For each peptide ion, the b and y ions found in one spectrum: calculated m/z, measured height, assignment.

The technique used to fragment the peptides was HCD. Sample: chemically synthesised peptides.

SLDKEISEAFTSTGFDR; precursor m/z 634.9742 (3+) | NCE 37
{175.119, 69} y1
{201.123, 27} b2
{219.111, 6} y3^2
{290.146, 8} y2
{298.145, 2} y5^2
{316.150, 7} b3
{387.206, 1} b7^2
{437.214, 15} y3
{444.245, 7} b4
{451.727, 3} b8^2
{494.236, 71} y4
{573.288, 32} b5
{595.283, 58} y5
{611.304, 2} b11^2
{682.315, 100} y6
{686.372, 19} b6
{783.363, 87} y7
{902.447, 19} b8
{930.432, 25} y8
{973.484, 21} b9
{1001.469, 6} y9
{1120.552, 3} b10
{1130.511, 1} y10
{1217.543, 2} y11

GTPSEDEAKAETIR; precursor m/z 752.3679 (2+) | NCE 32
{159.076, 3} b2
{175.119, 6} y1
{288.203, 1} y2
{389.251, 5} y3
{516.770, 2} y9^2
{518.293, 4} y4
{581.291, 6} y10^2
{589.330, 14} y5
{624.807, 10} y11^2
{673.333, 100} y12^2
{717.425, 10} y6
{723.857, 2} y13^2
{788.462, 10} y7
{917.505, 8} y8
{1032.532, 11} y9
{1161.575, 5} y10
{1248.607, 7} y11
{1345.659, 5} y12

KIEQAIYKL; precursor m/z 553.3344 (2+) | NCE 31
{132.102, 13} y1
{242.186, 13} b2
{260.197, 60} y2
{423.260, 47} y3
{570.325, 30} b5
{607.381, 10} y5
{683.409, 83} b6
{735.440, 10} y6
{846.472, 100} b7
{864.483, 67} y7
{977.567, 33} y8

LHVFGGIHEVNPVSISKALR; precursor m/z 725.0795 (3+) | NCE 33
{175.119, 9} y1
{251.150, 100} b2
{350.219, 35} b3
{359.240, 2} y3
{387.745, 3} y7^2
{431.240, 16} b8^2
{485.806, 9} y9^2
{487.335, 3} y4
{495.761, 26} b9^2
{497.287, 2} b4
{545.296, 6} b10^2
{554.309, 1} b5
{574.367, 14} y5
{602.317, 15} b11^2
{611.330, 15} b6
{650.844, 2} b12^2
{687.451, 2} y6
{724.414, 19} b7
{725.412, 58} y13^2
{774.483, 42} y7
{810.465, 5} y15^2
{838.976, 8} y16^2
{873.552, 9} y8
{912.510, 27} y17^2
{962.044, 37} y18^2
{970.604, 64} y9
{990.516, 2} b9
{1084.647, 37} y10
{1089.584, 2} b10
{1183.716, 21} y11
{1203.627, 7} b11
{1312.758, 10} y12
{1449.817, 2} y13

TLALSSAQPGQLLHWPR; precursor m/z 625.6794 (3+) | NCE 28
{175.119, 3} y1
{215.139, 72} b2
{272.172, 20} y2
{286.176, 61} b3
{399.260, 6} b4
{458.251, 20} y3
{486.292, 3} b5
{552.309, 52} y9^2
{595.310, 12} y4
{616.338, 7} y10^2
{651.857, 12} y11^2
{695.373, 29} y12^2
{708.394, 8} y5
{709.394, 2} b14^2
{738.889, 86} y13^2
{795.431, 44} y14^2
{821.478, 7} y6
{830.950, 100} y15^2
{887.492, 2} y16^2
{949.537, 2} y7
{1006.558, 5} y8
{1103.611, 64} y9
{1231.669, 5} y10
{1389.739, 4} y12

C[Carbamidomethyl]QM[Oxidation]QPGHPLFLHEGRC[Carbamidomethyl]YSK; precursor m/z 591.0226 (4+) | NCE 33
{147.113, 17} y1
{234.145, 3} y2
{289.096, 19} b2
{385.684, 8} y6^2
{428.165, 8} b7^2
{436.132, 7} b3
{450.206, 4} y7^2
{502.922, 27} y12^3
{518.735, 16} y8^2
{548.609, 10} y13^3
{564.190, 11} b4
{567.616, 2} y14^3
{575.277, 14} y9^2
{599.967, 27} y15^3
{606.768, 3} b10^2
{648.811, 32} y10^2
{705.353, 17} y11^2
{718.265, 3} b6
{753.880, 100} y12^2
{770.361, 13} y6
{822.409, 7} y13^2
{850.920, 8} y14^2
{899.446, 45} y15^2
{1036.463, 20} y8
{1149.547, 8} y9
{1506.752, 3} y12

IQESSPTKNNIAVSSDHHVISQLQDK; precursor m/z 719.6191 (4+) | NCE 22
{242.150, 40} b2
{371.193, 7} b3
{550.273, 27} b10^2
{602.825, 13} y10^2
{606.815, 33} b11^2
{642.333, 13} b12^2
{691.867, 20} b13^2
{747.371, 27} y13^2
{777.740, 13} y21^3
{796.905, 33} y14^2
{806.751, 7} y22^3
{832.424, 100} y15^2
{835.761, 27} y23^3
{836.413, 27} b16^2
{878.775, 87} y24^3

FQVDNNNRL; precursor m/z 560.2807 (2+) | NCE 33
{132.102, 3} y1
{276.134, 48} b2
{288.203, 2} y2
{375.203, 3} b3
{402.246, 3} y3
{516.289, 6} y4
{630.332, 30} y5
{745.359, 48} y6
{844.427, 100} y7
{972.486, 7} y8

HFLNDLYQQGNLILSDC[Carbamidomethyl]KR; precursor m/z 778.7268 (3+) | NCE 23
{175.119, 1} y1
{285.135, 5} b2
{398.219, 1} b3
{446.239, 2} y7^2
{463.245, 1} y3
{559.803, 1} y9^2
{578.271, 1} y4
{588.314, 2} y10^2
{627.289, 2} b5
{652.343, 1} y11^2
{665.304, 6} y5
{665.812, 2} b11^2
{716.372, 2} y12^2
{722.354, 11} b12^2
{740.373, 5} b6
{778.388, 100} y6
{778.896, 78} b13^2
{854.446, 2} y14^2
{891.472, 6} y7
{903.436, 4} b7
{968.981, 2} y16^2
{1004.556, 2} y8
{1025.523, 10} y17^2
{1031.495, 2} b8
{1099.057, 6} y18^2
{1159.553, 2} b9
{1175.620, 3} y10
{1330.617, 1} b11
{1443.702, 2} b12

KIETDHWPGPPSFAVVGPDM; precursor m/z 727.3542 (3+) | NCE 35
{150.058, 31} y1
{242.186, 6} b2
{265.085, 24} y2
{362.138, 100} y3
{371.229, 3} b3
{419.159, 74} y4
{455.725, 5} b7^2
{504.251, 2} b8^2
{518.228, 19} y5
{532.762, 7} b9^2
{581.288, 16} b10^2
{587.304, 6} b5
{617.296, 3} y6
{629.814, 4} b11^2
{673.330, 15} b12^2
{724.362, 20} b6
{746.865, 29} b13^2
{782.383, 72} b14^2
{831.917, 22} b15^2
{881.452, 3} b16^2
{910.442, 30} b7
{1007.495, 4} b8
{1064.516, 9} b9